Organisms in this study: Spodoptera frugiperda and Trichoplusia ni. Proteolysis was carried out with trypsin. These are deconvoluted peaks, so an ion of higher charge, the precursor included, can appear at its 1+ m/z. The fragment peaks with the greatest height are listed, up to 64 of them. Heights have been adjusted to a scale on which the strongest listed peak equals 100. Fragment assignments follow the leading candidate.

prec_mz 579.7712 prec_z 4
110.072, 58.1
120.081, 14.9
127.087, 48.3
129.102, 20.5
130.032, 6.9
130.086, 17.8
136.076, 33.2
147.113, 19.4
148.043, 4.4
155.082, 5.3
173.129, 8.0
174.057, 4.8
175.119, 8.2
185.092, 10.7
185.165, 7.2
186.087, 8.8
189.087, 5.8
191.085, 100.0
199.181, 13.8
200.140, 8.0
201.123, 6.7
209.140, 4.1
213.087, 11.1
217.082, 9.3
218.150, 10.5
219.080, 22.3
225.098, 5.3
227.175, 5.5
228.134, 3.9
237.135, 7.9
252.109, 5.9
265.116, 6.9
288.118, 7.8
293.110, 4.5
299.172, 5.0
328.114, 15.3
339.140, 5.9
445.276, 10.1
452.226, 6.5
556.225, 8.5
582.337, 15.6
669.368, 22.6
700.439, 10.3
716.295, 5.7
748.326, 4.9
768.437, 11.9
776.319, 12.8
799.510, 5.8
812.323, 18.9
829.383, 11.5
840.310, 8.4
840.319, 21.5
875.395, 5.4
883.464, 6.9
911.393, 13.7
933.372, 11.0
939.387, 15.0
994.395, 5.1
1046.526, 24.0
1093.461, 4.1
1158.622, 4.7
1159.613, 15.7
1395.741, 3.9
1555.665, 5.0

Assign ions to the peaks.
imm H at 110.072 | y1-H2O at 129.102 | y1-NH3 at 130.086 | imm Y at 136.076 | y1 at 147.113 | b2-CH4SO at 155.082 | internal-PD-CO at 185.092 | a2 at 191.085 | y2-H2O at 200.140 | y2-NH3 at 201.123 | internal-HV-CO at 209.140 | internal-PD at 213.087 | y2 at 218.150 | b2 at 219.080 | internal-SH at 225.098 | internal-NI at 228.134 | internal-HV at 237.135 | internal-HN at 252.109 | internal-NIA at 299.172 | internal-PDD at 328.114 | internal-SHN at 339.140 | y4 at 445.276 | internal-SHNI at 452.226 | internal-PDDLD at 556.225 | y5 at 582.337 | y6 at 669.368 | y7 at 768.437 | y8 at 883.464 | b9-CH4SO at 994.395 | y9 at 1046.526 | b10-CH4SO at 1093.461 | y10 at 1159.613 | y12 at 1395.741

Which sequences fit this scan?
M[Oxidation]APDDLDM[Oxidation]HVIYDVSHNIAK
Conf.: near certain, 99%

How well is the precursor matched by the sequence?
Calculation gives m/z 579.7713, hence an error of -0.2 ppm.

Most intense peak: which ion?
m/z 191.085 is due to a2, that is, the first 2 residues (MA), charge 1+, minus CO.